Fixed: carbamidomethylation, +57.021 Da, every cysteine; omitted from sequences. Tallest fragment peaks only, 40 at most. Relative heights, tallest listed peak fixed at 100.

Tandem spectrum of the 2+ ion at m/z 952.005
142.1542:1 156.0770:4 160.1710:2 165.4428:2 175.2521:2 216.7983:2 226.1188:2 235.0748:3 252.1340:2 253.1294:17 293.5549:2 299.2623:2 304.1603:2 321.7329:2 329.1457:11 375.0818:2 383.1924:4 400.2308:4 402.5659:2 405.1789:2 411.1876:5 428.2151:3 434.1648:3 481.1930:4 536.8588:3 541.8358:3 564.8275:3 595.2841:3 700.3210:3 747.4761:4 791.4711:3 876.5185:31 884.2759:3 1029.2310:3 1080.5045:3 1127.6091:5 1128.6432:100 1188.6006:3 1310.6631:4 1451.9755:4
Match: QEAVSM(+15.99)IPPLLLNVEPH 0.75; another sequence or form 0.25
Precursor neutral mass: 1901.995 Da
Ion assignments:
- y1, 156.0770
- y2, 253.1294
- y5, 595.2841
- y10, 1128.6432
- y10++, 564.8275
- b3, 329.1457
- b4, 428.2151
- b4-NH3, 411.1876
- int. SM(+15.99), 235.0748
- int. AVSM(+15.99), 405.1789

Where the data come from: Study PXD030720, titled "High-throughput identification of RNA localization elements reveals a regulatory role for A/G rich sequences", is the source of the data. The sample material stems from Mus musculus. Recorded for this sample: material: RNA pull-down eluate from differentiated neuronal cell lysate; extract: desthiobiotinylated RNA affinity purification. Digestion of the proteins employed trypsin. Spectra from Q Exactive HF. Processing: isotope clusters collapsed and converted to charge 1; other peaks left as measured.